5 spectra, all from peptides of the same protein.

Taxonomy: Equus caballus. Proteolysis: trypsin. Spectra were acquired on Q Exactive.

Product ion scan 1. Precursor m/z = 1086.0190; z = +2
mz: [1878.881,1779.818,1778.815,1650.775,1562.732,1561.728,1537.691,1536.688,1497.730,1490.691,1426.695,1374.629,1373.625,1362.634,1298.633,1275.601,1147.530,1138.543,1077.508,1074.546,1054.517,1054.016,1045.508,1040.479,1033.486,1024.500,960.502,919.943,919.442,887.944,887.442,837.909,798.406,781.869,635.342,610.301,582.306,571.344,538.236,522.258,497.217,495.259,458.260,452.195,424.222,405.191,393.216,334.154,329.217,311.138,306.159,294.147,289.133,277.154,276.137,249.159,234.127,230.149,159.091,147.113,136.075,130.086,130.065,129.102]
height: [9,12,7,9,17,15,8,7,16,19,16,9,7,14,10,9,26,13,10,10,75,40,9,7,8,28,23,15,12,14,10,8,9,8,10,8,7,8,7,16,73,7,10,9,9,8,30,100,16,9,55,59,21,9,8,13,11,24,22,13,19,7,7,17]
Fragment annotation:
147.11 → y1
294.15 → y2
393.22 → y3
522.26 → y4
635.34 → y5
798.41 → y6
1024.50 → y8
1138.54 → y9
1275.60 → y10
1362.63 → y11
1490.69 → y13
1561.73 → y14
837.91 → y15++
919.44 → y16++
334.15 → b2
497.22 → b3
610.30 → b4
1033.49 → b9
1147.53 → b10
1373.63 → b12
1536.69 → b13
1778.82 → b15
129.10 → y1-H2O
130.09 → y1-NH3
230.15 → y2-CH4SO
276.14 → y2-H2O
329.22 → y3-CH4SO
458.26 → y4-CH4SO
571.34 → y5-CH4SO
960.50 → y8-CH4SO
1074.55 → y9-CH4SO
1298.63 → y11-CH4SO
1426.70 → y13-CH4SO
1497.73 → y14-CH4SO
887.44 → y16-CH4SO++
306.16 → a2
582.31 → a4
1054.02 → precursor-CH4SO++
1077.51 → precursor-NH3++
249.16 → int(YI-CO)
277.15 → int(YI)
311.14 → int(FY)
424.22 → int(FYI)
495.26 → int(FYIA)
136.08 → immonium Y
159.09 → immonium W
887.94 → y16-CH4SO++ M+1
919.94 → y16++ M+1
1054.52 → precursor-CH4SO++ M+1
1374.63 → b12 M+1
1537.69 → b13 M+1
1562.73 → y14 M+1
1779.82 → b15 M+1
What it could be:
1) WFYIAGASHNPEYLEVM[Oxidation]K, firm

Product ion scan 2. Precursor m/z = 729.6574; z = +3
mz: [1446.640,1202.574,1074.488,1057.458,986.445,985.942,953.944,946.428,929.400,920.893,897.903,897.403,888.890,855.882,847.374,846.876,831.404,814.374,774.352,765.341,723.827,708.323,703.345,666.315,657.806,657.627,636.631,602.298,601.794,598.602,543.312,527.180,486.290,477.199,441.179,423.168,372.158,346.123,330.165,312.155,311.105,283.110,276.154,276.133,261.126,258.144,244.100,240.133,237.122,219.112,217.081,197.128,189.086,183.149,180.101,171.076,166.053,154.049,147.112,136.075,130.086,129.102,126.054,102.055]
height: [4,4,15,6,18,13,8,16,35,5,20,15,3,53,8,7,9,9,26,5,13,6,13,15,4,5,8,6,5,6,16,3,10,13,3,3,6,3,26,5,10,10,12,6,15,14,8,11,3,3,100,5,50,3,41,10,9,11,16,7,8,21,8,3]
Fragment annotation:
147.11 → y1
276.15 → y2
486.29 → y4
543.31 → y5
703.35 → y6
831.40 → y7
946.43 → y8
1074.49 → y9
1202.57 → y10
601.79 → y10++
666.32 → y11++
1446.64 → y12
723.83 → y12++
774.35 → y13++
855.88 → y14++
929.40 → y15++
985.94 → y16++
657.63 → y16+++
217.08 → b2
330.17 → b3
477.20 → b4
129.10 → y1-H2O
130.09 → y1-NH3
258.14 → y2-H2O
814.37 → y7-NH3
1057.46 → y9-NH3
657.81 → y11-NH3++
765.34 → y13-H2O++
846.88 → y14-H2O++
847.37 → y14-NH3++
897.40 → y15-CH4SO++
920.89 → y15-NH3++
953.94 → y16-CH4SO++
312.16 → b3-H2O
189.09 → a2
708.32 → precursor-CH4SO+++
261.13 → int(IM[Oxidation])
283.11 → int(M[Oxidation]Y-CO)
311.11 → int(M[Oxidation]Y)
346.12 → int(TDE)
527.18 → int(M[Oxidation]YTD)
102.06 → immonium E
136.08 → immonium Y
602.30 → y10++ M+1
897.90 → y15-CH4SO++ M+1
986.45 → y16++ M+1
What it could be:
1) SEIM[Oxidation]YTDEKQDQC[Carbamidomethyl]GPLEK, firm

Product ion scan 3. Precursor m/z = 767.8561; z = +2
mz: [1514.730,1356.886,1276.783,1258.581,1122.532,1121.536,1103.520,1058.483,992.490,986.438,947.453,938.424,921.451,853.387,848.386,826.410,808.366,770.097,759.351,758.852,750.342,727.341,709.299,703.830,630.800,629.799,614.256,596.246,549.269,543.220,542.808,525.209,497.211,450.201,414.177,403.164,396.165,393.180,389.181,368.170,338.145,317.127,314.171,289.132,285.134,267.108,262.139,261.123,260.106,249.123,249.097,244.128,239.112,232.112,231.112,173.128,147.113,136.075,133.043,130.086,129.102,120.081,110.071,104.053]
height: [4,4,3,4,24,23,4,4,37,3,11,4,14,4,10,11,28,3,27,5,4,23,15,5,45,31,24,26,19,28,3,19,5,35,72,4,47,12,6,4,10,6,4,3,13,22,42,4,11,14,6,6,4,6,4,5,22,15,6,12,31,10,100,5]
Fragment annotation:
147.11 → y1
262.14 → y2
393.18 → y3
450.20 → y4
549.27 → y5
709.30 → y6
808.37 → y7
921.45 → y8
992.49 → y9
1121.54 → y10
1258.58 → y11
629.80 → y11++
414.18 → b3
543.22 → b4
614.26 → b5
727.34 → b6
826.41 → b7
986.44 → b8
129.10 → y1-H2O
130.09 → y1-NH3
244.13 → y2-H2O
1103.52 → y10-H2O
396.17 → b3-H2O
525.21 → b4-H2O
596.25 → b5-H2O
249.12 → a2
758.85 → precursor-H2O++
232.11 → int(VC[Carbamidomethyl]-CO)
239.11 → int(HE-CO)
249.10 → int(HE-H2O)
260.11 → int(VC[Carbamidomethyl])
267.11 → int(HE)
285.13 → int(FH)
314.17 → int(EAI)
317.13 → int(C[Carbamidomethyl]VG)
338.15 → int(HEA)
403.16 → int(VGMD)
104.05 → immonium M
110.07 → immonium H
120.08 → immonium F
133.04 → immonium C(cam)
1122.53 → y10 M+1
What it could be:
1) EFHEAIVC[Carbamidomethyl]VGMDK, firm

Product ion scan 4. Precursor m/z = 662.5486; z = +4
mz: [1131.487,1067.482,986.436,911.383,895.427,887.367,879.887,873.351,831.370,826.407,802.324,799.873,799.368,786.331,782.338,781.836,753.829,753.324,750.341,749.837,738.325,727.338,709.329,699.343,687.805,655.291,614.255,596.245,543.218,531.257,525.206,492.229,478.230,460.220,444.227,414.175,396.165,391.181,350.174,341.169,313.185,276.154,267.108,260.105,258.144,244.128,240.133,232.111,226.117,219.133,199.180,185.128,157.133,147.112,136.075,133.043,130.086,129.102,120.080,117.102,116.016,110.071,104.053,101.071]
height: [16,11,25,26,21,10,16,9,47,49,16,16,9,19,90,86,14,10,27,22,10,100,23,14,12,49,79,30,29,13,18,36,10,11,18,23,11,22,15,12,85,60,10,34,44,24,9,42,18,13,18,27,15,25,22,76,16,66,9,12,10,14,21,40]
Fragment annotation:
147.11 → y1
276.15 → y2
391.18 → y3
492.23 → y4
655.29 → y5
802.32 → y6
1131.49 → y9
687.81 → y11++
753.32 → y12++
781.84 → y13++
831.37 → y14++
911.38 → y15++
414.18 → b3
543.22 → b4
614.26 → b5
727.34 → b6
826.41 → b7
986.44 → b8
129.10 → y1-H2O
130.09 → y1-NH3
258.14 → y2-H2O
738.33 → y6-CH4SO
1067.48 → y9-CH4SO
799.37 → y14-CH4SO++
396.17 → b3-H2O
525.21 → b4-H2O
596.25 → b5-H2O
709.33 → b6-H2O
749.84 → b13-H2O++
750.34 → b13-NH3++
699.34 → a6
157.13 → int(AI-CO)
185.13 → int(AI)
232.11 → int(VC[Carbamidomethyl]-CO)
244.13 → int(DK)
260.11 → int(VC[Carbamidomethyl])
267.11 → int(HE)
444.23 → int(AIVC[Carbamidomethyl])
104.05 → immonium M
110.07 → immonium H
120.08 → immonium F
133.04 → immonium C(cam)
136.08 → immonium Y
753.83 → y12++ M+1
782.34 → y13++ M+1
799.87 → y14-CH4SO++ M+1
What it could be:
1) EFHEAIVC[Carbamidomethyl]VGMDKSEIM[Oxidation]YTDEK, good

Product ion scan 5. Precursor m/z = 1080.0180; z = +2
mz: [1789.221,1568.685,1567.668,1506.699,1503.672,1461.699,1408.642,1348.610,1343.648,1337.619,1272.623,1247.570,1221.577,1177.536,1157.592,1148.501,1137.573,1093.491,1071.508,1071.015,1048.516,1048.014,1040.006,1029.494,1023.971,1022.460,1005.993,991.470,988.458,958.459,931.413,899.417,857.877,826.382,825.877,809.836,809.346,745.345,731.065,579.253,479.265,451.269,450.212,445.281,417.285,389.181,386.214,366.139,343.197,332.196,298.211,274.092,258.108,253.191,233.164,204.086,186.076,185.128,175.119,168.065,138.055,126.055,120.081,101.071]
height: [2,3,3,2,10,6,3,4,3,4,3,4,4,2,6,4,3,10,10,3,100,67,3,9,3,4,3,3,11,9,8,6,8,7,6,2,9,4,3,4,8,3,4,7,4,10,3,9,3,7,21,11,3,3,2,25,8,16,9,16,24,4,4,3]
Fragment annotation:
175.12 → y1
450.21 → y3
579.25 → y4
809.35 → y6
1022.46 → y8
1093.49 → y9
1221.58 → y10
1567.67 → y13
857.88 → y14++
931.41 → y15++
185.13 → b2
298.21 → b3
445.28 → b4
1137.57 → b10
386.21 → y3-CH4SO
745.35 → y6-CH4SO
958.46 → y8-CH4SO
1029.49 → y9-CH4SO
1157.59 → y10-CH4SO
1272.62 → y11-CH4SO
1343.65 → y12-CH4SO
825.88 → y14-CH4SO++
899.42 → y15-CH4SO++
417.29 → a4
1048.01 → precursor-CH4SO++
1071.02 → precursor-H2O++
1071.51 → precursor-NH3++
258.11 → int(EQ)
332.20 → int(ALF)
479.27 → int(ALFF)
101.07 → immonium Q
120.08 → immonium F
826.38 → y14-CH4SO++ M+1
1048.52 → precursor-CH4SO++ M+1
What it could be:
1) IALFFC[Carbamidomethyl]ADKANVTEEQM[Oxidation]R, firm

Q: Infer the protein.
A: Lipocalin/cytosolic fatty-acid binding domain-containing protein (LOC100050100, A0A9L0RPN5).

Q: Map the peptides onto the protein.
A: WFYIAGASHNPEYLEVMK (43-60), IALFFCADKANVTEEQMR (140-157), EFHEAIVCVGMDK (158-170), EFHEAIVCVGMDKSEIMYTDEK (158-179), SEIMYTDEKQDQCGPLEK (171-188).

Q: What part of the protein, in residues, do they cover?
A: 33%, that is 67 of 201 residues.